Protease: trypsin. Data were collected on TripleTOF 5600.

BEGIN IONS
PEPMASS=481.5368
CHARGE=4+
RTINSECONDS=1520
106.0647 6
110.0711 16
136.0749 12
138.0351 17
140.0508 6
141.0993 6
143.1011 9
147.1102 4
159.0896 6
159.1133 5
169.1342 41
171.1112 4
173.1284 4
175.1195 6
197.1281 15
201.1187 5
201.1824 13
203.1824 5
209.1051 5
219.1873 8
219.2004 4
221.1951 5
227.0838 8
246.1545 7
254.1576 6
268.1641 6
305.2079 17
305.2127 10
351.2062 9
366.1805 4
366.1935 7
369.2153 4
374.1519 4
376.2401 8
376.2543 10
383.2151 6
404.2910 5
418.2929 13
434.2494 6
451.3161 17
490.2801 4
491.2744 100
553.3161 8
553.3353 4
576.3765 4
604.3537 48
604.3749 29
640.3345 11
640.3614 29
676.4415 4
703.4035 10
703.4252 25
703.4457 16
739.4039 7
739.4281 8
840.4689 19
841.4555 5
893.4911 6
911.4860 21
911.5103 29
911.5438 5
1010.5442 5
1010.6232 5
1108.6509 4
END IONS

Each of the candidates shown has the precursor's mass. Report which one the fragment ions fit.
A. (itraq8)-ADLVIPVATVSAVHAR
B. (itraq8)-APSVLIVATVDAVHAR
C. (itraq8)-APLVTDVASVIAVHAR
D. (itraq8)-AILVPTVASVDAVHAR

The answer is (itraq8)-ADLVIPVATVSAVHAR, option A.

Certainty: near certain, 99%
Peaks accounted for: 175.1195 -> y1 | 246.1545 -> y2 | 383.2151 -> y3 | 553.3161 -> y5 | 640.3614 -> y6 | 739.4281 -> y7 | 840.4689 -> y8 | 911.5103 -> y9 | 376.2543 -> b1 | 491.2744 -> b2 | 604.3537 -> b3 | 703.4252 -> b4 | 366.1935 -> y3-NH3 | 893.4911 -> y9-H2O | 576.3765 -> a3 | 169.1342 -> internal-PV-CO | 171.1112 -> internal-VA | 197.1281 -> internal-PV | 209.1051 -> internal-HA | 268.1641 -> internal-PVA | 369.2153 -> internal-PVAT | 110.0711 -> immonium H | 305.2127 -> tag ion